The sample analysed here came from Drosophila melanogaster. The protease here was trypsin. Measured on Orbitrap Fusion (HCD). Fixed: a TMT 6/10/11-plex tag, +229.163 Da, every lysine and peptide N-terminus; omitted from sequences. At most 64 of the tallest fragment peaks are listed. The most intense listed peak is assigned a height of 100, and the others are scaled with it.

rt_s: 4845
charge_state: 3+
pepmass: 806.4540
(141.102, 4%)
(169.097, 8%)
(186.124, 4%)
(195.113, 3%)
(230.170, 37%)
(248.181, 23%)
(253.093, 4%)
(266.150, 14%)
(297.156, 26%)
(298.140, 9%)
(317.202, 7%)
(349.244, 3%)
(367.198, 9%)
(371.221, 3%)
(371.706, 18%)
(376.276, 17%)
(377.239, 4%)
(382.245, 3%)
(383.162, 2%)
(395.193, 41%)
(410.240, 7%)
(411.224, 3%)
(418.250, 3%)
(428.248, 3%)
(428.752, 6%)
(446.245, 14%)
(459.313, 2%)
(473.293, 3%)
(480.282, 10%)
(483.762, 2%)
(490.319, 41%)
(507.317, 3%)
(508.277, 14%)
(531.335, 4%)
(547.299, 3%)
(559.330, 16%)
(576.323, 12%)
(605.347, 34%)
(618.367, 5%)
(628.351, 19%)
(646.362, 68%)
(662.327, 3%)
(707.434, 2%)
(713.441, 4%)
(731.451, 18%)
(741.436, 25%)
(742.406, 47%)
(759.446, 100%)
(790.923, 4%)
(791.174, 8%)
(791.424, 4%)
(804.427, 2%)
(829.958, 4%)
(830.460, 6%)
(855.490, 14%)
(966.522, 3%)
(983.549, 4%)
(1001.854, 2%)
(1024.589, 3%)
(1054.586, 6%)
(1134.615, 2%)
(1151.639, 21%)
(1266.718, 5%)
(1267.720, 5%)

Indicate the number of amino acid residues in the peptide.
The peptide has 18 residues.

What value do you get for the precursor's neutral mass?
The m/z less the proton mass (1.00728), all multiplied by 3, is 2416.340 Da.

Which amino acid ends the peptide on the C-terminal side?
The residue is lysine (K).

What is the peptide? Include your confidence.
SELSLPPAELPAQIHDNK [99%]

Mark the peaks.
376.276 -> y(1), 490.319 -> y(2), 605.347 -> y(3), 742.406 -> y(4), 371.706 -> y(4)++, 855.490 -> y(5), 428.248 -> y(5)++, 983.549 -> y(6), 1054.586 -> y(7), 1151.639 -> y(8), 576.323 -> y(8)++, 829.958 -> y(13)++, 317.202 -> b(1), 446.245 -> b(2), 559.330 -> b(3), 646.362 -> b(4), 759.446 -> b(5), 1024.589 -> b(8), 1266.718 -> b(10), 473.293 -> y(2)-NH3, 966.522 -> y(6)-NH3, 483.762 -> y(6)-NH3++, 1134.615 -> y(8)-NH3, 628.351 -> b(4)-H2O, 741.436 -> b(5)-H2O, 418.250 -> a(2), 531.335 -> a(3), 618.367 -> a(4), 731.451 -> a(5), 141.102 -> internal PA-CO, 169.097 -> internal PA, 195.113 -> internal PP, 253.093 -> internal HD, 266.150 -> internal PPA, 297.156 -> internal PAQ, 298.140 -> internal PAE, 395.193 -> internal PPAE, 410.240 -> internal LPAQ, 411.224 -> internal PAEL, 508.277 -> internal PPAEL, 547.299 -> internal PAQIH, 662.327 -> internal PAQIHD, 230.170 -> whole tag, 830.460 -> y(13)++ isotope, 1267.720 -> b(10) isotope

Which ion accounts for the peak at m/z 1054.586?
m/z 1054.586 represents y(7), namely the last 7 residues (AQIHDNK), charge 1+.

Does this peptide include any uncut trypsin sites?
None were missed.

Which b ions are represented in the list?
b1, b2, b3, b4, b5, b8 and b10.

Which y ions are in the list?
y1, y2, y3, y4, y5, y6, y7, y8 and y13.